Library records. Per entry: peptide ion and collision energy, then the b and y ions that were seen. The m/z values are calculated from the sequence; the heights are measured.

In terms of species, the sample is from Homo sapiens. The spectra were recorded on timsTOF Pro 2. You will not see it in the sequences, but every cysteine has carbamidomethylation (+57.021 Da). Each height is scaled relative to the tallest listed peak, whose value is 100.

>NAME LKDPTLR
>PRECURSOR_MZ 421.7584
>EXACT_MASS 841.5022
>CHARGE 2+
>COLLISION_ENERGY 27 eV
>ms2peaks
242.186: 9 (b2)
288.203: 25 (y2)
357.213: 13 (b3)
389.251: 13 (y3)
454.266: 15 (b4)
486.303: 100 (y4)
601.330: 50 (y5)
729.425: 14 (y6)

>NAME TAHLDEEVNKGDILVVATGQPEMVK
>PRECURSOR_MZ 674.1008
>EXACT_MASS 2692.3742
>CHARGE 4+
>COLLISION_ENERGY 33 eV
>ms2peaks
310.151: 41 (b3)
377.222: 14 (y3)
423.235: 38 (b4)
445.226: 40 (y8^2)
480.745: 36 (y9^2)
506.264: 32 (y4)
530.279: 15 (y10^2)
538.262: 39 (b5)
569.280: 58 (b10^2)
603.317: 100 (y5)
655.305: 39 (b12^2)
667.305: 30 (b6)
711.847: 79 (b13^2)
731.376: 32 (y6)
750.411: 16 (y14^2)
768.389: 94 (b14^2)
788.397: 53 (y7)
796.347: 31 (b7)
817.923: 72 (b15^2)
842.969: 28 (y16^2)
867.457: 28 (b16^2)
889.445: 33 (y8)
895.416: 29 (b8)
902.976: 52 (b17^2)
953.499: 22 (b18^2)
960.482: 68 (y9)
1009.458: 36 (b9)
1046.039: 16 (b20^2)
1059.550: 36 (y10)
1194.575: 8 (b11)
1309.602: 13 (b12)

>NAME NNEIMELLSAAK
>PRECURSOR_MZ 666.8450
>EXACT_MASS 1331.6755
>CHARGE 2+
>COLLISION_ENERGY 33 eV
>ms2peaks
229.093: 77 (b2)
358.136: 64 (b3)
376.219: 66 (y4)
471.220: 62 (b4)
602.387: 59 (y6)
731.430: 100 (y7)
862.470: 74 (y8)
957.471: 14 (b8)
975.554: 74 (y9)
1104.597: 65 (y10)

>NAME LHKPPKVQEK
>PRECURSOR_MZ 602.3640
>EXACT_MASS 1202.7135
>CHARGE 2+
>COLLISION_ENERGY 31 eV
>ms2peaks
251.150: 27 (b2)
379.245: 34 (b3)
404.214: 5 (y3)
503.282: 20 (y4)
631.377: 10 (y5)
728.430: 9 (y6)
825.483: 100 (y7)
953.578: 47 (y8)
1057.615: 19 (b9)

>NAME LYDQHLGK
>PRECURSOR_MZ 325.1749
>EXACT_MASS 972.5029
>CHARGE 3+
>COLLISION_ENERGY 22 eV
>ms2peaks
317.218: 78 (y3)
349.185: 86 (y6^2)
414.206: 36 (b7^2)
430.717: 10 (y7^2)
454.277: 100 (y4)
520.240: 43 (b4)
582.336: 56 (y5)
657.299: 39 (b5)
697.363: 87 (y6)

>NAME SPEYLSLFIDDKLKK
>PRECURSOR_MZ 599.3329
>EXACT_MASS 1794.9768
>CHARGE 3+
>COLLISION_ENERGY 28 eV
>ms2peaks
314.135: 34 (b3)
316.211: 58 (y5^2)
388.292: 43 (y3)
430.266: 38 (y7^2)
477.198: 27 (b4)
503.800: 40 (y8^2)
560.342: 40 (y9^2)
590.282: 6 (b5)
603.858: 43 (y10^2)
631.414: 20 (y5)
660.400: 69 (y11^2)
677.314: 27 (b6)
741.932: 32 (y12^2)
746.441: 29 (y6)
790.398: 21 (b7)
806.453: 100 (y13^2)
825.443: 37 (b14^2)
854.980: 31 (y14^2)
859.525: 63 (y7)
937.467: 22 (b8)
1006.593: 27 (y8)
1050.551: 6 (b9)
1280.604: 40 (b11)

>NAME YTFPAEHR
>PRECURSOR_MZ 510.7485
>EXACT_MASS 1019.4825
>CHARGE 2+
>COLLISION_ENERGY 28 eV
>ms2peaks
265.118: 11 (b2)
312.178: 4 (y2)
412.187: 1 (b3)
441.220: 9 (y3)
509.239: 5 (b4)
512.258: 11 (y4)
580.277: 5 (b5)
609.310: 100 (y5)
709.319: 2 (b6)
756.379: 16 (y6)
846.378: 2 (b7)
857.426: 10 (y7)

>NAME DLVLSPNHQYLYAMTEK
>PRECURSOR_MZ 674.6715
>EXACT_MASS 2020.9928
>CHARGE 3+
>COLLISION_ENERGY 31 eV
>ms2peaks
229.118: 38 (b2)
328.187: 10 (b3)
377.203: 17 (y3)
441.271: 11 (b4)
508.244: 22 (y4)
528.303: 36 (b5)
579.281: 24 (y5)
584.293: 32 (b10^2)
640.835: 27 (b11^2)
642.308: 33 (y10^2)
742.344: 21 (y6)
747.856: 69 (y12^2)
791.372: 100 (y13^2)
823.406: 26 (b14^2)
847.914: 52 (y14^2)
855.428: 29 (y7)
897.448: 56 (y15^2)
1018.491: 24 (y8)
1146.550: 9 (y9)

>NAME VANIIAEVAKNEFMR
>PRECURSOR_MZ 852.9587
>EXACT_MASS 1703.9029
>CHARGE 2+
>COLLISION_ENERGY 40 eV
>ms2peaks
285.156: 100 (b3)
398.240: 94 (b4)
511.324: 87 (b5)
582.270: 47 (y4)
582.361: 56 (b6)
696.313: 12 (y5)
711.404: 33 (b7)
824.408: 40 (y6)
881.509: 62 (b9)
895.445: 27 (y7)
994.514: 64 (y8)
1009.604: 55 (b10)
1123.556: 13 (y9)
1194.594: 47 (y10)
1307.678: 46 (y11)

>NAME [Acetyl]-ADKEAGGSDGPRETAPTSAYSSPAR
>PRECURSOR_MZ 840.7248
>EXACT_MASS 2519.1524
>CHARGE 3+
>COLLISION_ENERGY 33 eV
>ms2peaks
357.177: 35 (b3)
486.219: 31 (b4)
554.275: 100 (y11^2)
557.257: 15 (b5)
592.271: 32 (b12^2)
614.278: 9 (b6)
751.373: 38 (y7)
824.408: 20 (y16^2)
838.405: 36 (y8)
873.358: 36 (b9)
953.948: 8 (y19^2)
982.459: 56 (y20^2)
1017.977: 41 (y21^2)
1082.499: 61 (y22^2)
1107.543: 22 (y11)
1208.591: 8 (y12)

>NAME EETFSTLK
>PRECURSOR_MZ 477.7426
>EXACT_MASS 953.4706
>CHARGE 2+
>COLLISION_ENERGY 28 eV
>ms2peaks
259.092: 37 (b2)
260.197: 18 (y2)
361.245: 15 (y3)
448.277: 100 (y4)
594.241: 16 (b5)
595.345: 50 (y5)
696.393: 83 (y6)
808.372: 19 (b7)
825.435: 21 (y7)